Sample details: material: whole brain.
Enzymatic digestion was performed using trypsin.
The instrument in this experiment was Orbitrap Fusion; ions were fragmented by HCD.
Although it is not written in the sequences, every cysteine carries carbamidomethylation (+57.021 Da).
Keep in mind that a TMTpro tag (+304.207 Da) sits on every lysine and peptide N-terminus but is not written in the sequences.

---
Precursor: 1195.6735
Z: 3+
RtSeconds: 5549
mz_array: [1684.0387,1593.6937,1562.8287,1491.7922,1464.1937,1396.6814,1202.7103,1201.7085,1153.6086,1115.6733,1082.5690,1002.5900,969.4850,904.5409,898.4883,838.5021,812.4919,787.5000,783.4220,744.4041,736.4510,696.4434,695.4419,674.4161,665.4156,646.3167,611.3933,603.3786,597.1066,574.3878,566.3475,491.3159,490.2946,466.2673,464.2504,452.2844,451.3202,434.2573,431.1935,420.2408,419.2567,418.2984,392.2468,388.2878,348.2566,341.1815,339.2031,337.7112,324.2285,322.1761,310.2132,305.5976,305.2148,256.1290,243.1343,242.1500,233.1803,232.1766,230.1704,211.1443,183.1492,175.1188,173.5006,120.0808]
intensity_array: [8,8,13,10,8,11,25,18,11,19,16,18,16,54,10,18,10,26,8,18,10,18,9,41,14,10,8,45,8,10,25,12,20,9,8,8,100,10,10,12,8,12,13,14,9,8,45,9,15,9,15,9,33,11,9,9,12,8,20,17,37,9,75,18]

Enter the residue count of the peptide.
Length: 30 residues.

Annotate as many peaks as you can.
451.32 → y1
566.35 → y2
665.42 → y3
736.45 → y4
904.54 → y6
1201.71 → y9
419.26 → b1
490.29 → b2
603.38 → b3
674.42 → b4
787.50 → b5
1002.59 → b7
1115.67 → b8
1202.71 → b9
1491.79 → b12
1562.83 → b13
242.15 → internal AAV
310.21 → internal PLV
339.20 → internal PLQ
452.28 → internal LQPL
466.27 → internal PSLPA
305.21 → intact tag

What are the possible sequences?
{"NAIAITNISSSDAPLQPLVSSPSLPAAVDK": "99%"}

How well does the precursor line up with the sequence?
Theory gives m/z 1195.6726; the error is then +0.8 ppm.

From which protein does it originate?
Small ArfGAP 1 (Smap1, A0ABK0L9X6), residues 234 to 263.